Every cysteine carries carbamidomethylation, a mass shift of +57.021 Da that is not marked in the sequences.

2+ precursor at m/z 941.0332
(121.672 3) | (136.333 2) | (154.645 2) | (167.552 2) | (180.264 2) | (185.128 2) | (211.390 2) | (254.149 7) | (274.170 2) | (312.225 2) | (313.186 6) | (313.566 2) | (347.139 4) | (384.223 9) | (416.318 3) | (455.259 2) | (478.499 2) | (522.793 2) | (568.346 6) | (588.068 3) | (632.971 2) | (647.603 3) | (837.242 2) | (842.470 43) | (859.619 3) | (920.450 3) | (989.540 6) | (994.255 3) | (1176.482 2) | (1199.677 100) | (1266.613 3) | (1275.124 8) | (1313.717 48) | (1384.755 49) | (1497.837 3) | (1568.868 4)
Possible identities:
* LAQALANPLFPALDSALR [high]
Molecular formula: C86H141N23O24
Explained intensity: 80%
Matched peaks: 842.470 is y8+; 989.540 is y9+; 1199.677 is y11+; 1313.717 is y12+; 1384.755 is y13+; 1497.837 is y14+; 1568.868 is y15+; 185.128 is b2+; 313.186 is b3+; 384.223 is b4+; 568.346 is b6+

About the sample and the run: Digestion: trypsin. Spectra were acquired on Orbitrap Fusion Lumos. Fragment m/z values are singly charged equivalents where a charge could be assigned, and as recorded otherwise.